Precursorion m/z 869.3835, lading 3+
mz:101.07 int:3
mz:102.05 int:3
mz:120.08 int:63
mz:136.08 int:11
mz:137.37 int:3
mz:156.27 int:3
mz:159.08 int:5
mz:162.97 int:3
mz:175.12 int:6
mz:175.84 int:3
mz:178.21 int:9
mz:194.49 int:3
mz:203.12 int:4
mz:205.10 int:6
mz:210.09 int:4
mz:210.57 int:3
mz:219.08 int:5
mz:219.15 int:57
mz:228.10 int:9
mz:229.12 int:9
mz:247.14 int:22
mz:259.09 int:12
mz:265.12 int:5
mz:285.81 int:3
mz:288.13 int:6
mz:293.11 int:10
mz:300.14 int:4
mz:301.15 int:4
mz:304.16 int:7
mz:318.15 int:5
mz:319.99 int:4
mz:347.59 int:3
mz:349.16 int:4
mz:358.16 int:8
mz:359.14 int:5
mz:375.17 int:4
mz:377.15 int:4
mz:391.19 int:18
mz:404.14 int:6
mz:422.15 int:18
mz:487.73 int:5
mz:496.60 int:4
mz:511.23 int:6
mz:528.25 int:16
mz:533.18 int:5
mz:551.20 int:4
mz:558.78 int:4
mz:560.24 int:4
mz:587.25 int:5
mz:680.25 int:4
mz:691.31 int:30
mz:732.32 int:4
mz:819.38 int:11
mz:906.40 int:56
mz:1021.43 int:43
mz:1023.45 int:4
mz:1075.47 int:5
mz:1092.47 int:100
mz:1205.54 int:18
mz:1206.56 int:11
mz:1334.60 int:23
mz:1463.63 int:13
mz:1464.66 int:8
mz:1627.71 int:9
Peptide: VFGTSMVEEYEEIADSQYHSER (0.99)
Chemical formula: C112H164N28O42S
Theoretical neutral mass: 2605.1279 Da
Mass error: +0.3 ppm
Explained intensity: 80%
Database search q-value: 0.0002
Precursor neutral mass: 2605.129 Da
Fragment assignments: 101.07 (immonium Q) | 102.05 (immonium E) | 120.08 (immonium F) | 136.08 (immonium Y) | 159.08 (internal GT) | 175.12 (y1) | 205.10 (internal FG) | 219.08 (internal SM) | 219.15 (a2) | 229.12 (internal VE) | 247.14 (b2) | 259.09 (internal EE) | 265.12 (internal EY-CO) | 293.11 (internal EY) | 300.14 (internal SMV-H2O) | 304.16 (b3) | 318.15 (internal SMV) | 358.16 (internal VEE) | 377.15 (internal GTSM) | 391.19 (y3) | 404.14 (internal EEY-H2O) | 422.15 (internal EEY) | 528.25 (y4) | 551.20 (internal EEYE) | 691.31 (y5) | 732.32 (y12²⁺) | 819.38 (y6) | 906.40 (y7) | 1021.43 (y8) | 1092.47 (y9) | 1205.54 (y10) | 1334.60 (y11) | 1463.63 (y12)

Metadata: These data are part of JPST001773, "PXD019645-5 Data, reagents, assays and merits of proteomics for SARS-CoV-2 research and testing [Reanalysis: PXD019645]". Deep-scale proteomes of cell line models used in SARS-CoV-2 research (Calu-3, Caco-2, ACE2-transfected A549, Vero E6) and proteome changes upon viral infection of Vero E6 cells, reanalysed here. The proteins were cleaved with trypsin. The instrument in this experiment was Orbitrap Fusion Lumos.